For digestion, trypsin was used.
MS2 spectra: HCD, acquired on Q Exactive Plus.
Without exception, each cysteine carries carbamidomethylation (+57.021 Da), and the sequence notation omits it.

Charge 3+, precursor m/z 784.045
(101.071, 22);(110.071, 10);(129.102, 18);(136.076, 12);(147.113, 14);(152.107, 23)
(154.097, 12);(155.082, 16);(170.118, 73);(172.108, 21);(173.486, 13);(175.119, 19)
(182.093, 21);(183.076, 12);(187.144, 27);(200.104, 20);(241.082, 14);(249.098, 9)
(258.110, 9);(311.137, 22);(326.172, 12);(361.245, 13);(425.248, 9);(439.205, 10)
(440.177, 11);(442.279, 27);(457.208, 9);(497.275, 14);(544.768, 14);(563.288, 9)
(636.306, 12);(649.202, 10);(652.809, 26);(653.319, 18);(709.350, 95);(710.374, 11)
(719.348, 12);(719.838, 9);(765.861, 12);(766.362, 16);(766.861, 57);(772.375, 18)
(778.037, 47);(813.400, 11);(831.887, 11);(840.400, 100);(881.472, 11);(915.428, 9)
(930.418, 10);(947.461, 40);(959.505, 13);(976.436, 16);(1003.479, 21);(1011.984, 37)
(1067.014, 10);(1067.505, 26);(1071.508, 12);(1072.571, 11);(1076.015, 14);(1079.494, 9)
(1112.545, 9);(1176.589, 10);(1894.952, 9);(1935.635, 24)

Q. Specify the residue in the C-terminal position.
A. R, that is, arginine.

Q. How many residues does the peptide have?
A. Number of residues: 19.

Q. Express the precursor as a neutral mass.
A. 2349.113 Da = 3 × (m/z − 1.00728).

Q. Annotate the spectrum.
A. 101.071 -> a1 | 155.082 -> internal PG | 172.108 -> a2 | 175.119 -> y1 | 182.093 -> b2-H2O | 183.076 -> b2-NH3 | 200.104 -> b2 | 258.110 -> internal QE | 311.137 -> b3-NH3 | 425.248 -> y4-NH3 | 440.177 -> b4-NH3 | 442.279 -> y4 | 457.208 -> b4 | 544.768 -> y9²⁺ | 652.809 -> y11²⁺ | 709.350 -> y12²⁺ | 766.861 -> y13²⁺ | 778.037 -> precursor-H2O³⁺ | 831.887 -> y14-NH3²⁺ | 840.400 -> y14²⁺ | 915.428 -> b7-H2O | 947.461 -> y15²⁺ | 1003.479 -> y16-NH3²⁺ | 1011.984 -> y16²⁺ | 1067.014 -> y17-H2O²⁺ | 1067.505 -> y17-NH3²⁺ | 1071.508 -> y9-NH3 | 1076.015 -> y17²⁺ | 1079.494 -> b18-H2O²⁺

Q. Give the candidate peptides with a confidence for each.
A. QAQEK(+86.04)FDLSENCSERPGLR [90%]

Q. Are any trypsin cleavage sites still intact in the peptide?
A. Missed cleavages: none.